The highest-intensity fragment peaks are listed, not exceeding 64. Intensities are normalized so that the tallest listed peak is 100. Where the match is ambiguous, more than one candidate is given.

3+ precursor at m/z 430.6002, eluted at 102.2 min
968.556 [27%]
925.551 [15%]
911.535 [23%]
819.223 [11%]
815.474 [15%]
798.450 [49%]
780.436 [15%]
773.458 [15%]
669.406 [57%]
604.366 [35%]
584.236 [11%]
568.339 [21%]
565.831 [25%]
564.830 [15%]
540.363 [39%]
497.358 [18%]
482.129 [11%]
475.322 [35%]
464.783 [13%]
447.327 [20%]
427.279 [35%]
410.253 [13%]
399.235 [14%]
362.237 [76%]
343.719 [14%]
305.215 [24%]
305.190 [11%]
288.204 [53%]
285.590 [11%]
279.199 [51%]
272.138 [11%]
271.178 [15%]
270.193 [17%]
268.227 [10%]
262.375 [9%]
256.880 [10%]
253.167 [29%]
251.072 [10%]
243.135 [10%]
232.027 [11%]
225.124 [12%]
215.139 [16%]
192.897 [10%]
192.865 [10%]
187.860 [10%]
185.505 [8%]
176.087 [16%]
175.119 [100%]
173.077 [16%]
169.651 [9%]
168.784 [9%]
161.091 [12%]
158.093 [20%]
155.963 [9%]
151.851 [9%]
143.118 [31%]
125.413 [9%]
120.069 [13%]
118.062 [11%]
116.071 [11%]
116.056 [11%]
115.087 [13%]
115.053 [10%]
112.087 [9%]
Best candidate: (tmtpro)-GLEELRLR
Probability correct: 99%
Formula: C50[13C]7H101N15[15N]2O16; Theoretical neutral mass: 1288.7788 Da; Error: -0.0 ppm; Explained intensity: 58%; Bonds covered: 6 of 7; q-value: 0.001; Source protein: Serine/threonine-protein phosphatase 2A 56 kDa regulatory subunit beta isoform (Ppp2r5b, Q6PD28); Location: 463-470; Species: Mus musculus; Precursor neutral mass: 1288.779 Da; Order not shown by the fragments: L5-R6
Identified fragments:
175.119  y1
288.204  y2
279.199  y4(2+)
343.719  y5(2+)
815.474  y6
464.783  y7(2+)
362.237  b1
475.322  b2
604.366  b3
158.093  y1-NH3
270.193  y2-H2O
271.178  y2-NH3
427.279  y3-NH3
540.363  y4-NH3
669.406  y5-NH3
798.450  y6-NH3
399.235  y6-H2O(2+)
911.535  y7-NH3
447.327  a2
215.139  internal LE-CO
225.124  internal LE-H2O
243.135  internal LE
112.087  imm(R-NH3)
305.215  tag ion

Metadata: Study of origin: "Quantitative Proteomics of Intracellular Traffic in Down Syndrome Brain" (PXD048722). The sample was obtained from Mus musculus. Experimental condition: strain: Ts65Dn x B6C3F1 offspring; material: cerebral cortex synaptic fraction; extract: Triton-insoluble synaptic fraction. The protease used was trypsin. Source instrument: Orbitrap Fusion.